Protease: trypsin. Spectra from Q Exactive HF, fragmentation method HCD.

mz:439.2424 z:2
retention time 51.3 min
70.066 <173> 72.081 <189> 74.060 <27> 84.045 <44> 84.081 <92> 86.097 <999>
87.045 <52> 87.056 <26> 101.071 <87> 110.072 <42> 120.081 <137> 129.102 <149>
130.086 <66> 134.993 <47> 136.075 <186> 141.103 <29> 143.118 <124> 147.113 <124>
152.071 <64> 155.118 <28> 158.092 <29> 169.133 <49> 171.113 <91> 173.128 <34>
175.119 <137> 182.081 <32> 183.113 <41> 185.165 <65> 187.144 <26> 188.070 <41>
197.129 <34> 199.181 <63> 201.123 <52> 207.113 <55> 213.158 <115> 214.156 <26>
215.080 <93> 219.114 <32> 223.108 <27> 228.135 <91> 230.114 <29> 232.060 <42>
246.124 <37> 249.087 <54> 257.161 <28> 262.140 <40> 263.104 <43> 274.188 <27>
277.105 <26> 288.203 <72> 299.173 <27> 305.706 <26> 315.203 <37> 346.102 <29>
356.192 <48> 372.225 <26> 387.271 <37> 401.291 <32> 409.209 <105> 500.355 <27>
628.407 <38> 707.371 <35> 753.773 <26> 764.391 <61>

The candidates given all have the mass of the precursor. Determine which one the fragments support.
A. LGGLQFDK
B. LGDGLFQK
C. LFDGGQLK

Which one? A, LGGLQFDK. Matched b and y ions by option: 7 for A, 4 for B and 2 for C.

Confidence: secure
Peak identities:
84.045 Q-NH3 immonium
84.081 K-NH3 immonium
86.097 L/I immonium
101.071 Q immonium
120.081 F immonium
129.102 y1-H2O
130.086 y1-NH3
143.118 a2
147.113 y1
171.113 b2
228.135 b3
262.140 y2
299.173 internal-GLQ
356.192 internal-GGLQ
409.209 y3
707.371 y6
764.391 y7